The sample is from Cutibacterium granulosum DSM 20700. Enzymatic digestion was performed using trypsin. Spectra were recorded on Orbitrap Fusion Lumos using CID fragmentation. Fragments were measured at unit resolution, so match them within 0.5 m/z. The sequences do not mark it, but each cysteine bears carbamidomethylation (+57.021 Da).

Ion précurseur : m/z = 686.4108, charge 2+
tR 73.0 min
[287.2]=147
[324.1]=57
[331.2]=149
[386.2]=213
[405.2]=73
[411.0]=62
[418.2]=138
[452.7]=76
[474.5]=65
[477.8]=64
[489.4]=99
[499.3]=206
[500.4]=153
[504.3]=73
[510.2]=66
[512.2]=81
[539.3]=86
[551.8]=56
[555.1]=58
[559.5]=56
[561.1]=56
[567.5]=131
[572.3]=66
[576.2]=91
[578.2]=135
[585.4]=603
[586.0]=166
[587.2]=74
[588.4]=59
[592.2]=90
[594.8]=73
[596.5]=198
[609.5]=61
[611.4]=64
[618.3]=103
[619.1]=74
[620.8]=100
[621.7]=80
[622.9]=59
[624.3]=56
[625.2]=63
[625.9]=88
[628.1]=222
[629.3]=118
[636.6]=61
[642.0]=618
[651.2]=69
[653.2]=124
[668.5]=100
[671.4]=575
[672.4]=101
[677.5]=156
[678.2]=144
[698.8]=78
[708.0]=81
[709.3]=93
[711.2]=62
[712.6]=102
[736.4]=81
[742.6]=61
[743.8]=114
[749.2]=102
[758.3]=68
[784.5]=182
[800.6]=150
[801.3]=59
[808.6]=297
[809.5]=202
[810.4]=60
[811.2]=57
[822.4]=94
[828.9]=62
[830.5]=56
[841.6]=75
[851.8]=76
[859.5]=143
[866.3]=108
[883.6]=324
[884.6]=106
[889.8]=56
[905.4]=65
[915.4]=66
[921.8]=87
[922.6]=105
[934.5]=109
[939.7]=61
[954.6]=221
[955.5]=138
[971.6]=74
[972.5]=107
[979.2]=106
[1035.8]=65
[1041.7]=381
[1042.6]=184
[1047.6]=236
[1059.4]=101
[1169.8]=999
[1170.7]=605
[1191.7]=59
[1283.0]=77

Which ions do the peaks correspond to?
y3 = 331.2 | y4 = 418.2 | y5 = 489.4 | y8 = 830.5 | b6 = 671.4 | b7 = 784.5 | b8 = 883.6 | b9 = 954.6 | b10 = 1041.7 | b11 = 1169.8 | b11++ = 585.4 | b12 = 1283.0 | b12++ = 642.0 | prec-H2O++ = 677.5 | b6 isotope = 672.4 | b8 isotope = 884.6 | b9 isotope = 955.5 | b10 isotope = 1042.6 | b11 isotope = 1170.7

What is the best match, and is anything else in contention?
LVDLTELVASKLA (prob. 99%)

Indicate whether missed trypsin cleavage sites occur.
Yes, 1; the enzyme did not cut after K11.